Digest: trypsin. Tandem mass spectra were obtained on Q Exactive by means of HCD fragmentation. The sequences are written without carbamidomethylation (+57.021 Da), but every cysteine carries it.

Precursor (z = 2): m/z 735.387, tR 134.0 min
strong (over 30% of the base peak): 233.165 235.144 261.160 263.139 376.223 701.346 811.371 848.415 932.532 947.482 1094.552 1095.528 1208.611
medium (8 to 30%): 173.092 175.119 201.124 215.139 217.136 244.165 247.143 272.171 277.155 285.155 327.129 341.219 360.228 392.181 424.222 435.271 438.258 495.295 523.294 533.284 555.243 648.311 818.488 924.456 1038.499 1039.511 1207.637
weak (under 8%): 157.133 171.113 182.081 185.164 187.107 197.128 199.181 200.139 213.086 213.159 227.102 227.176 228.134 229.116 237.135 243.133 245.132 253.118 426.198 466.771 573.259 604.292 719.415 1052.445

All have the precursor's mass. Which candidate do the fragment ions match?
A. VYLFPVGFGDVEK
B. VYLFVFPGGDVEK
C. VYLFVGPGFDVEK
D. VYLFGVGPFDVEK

B: VYLFVFPGGDVEK. Totals of matched b and y ions: 7 for A, 9 for B, 7 for C and 6 for D.

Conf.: 0.99
Matched peaks:
701.346,y7
848.415,y8
263.139,b2
235.144,a2
947.482,y9
1094.552,y10
376.223,b3
1207.637,y11
523.294,b4
327.129,internal PGGD
555.243,internal PGGDVE
360.228,internal LFV
424.222,internal YLF
495.295,a4
426.198,internal PGGDV
245.132,b2-H2O
604.292,y6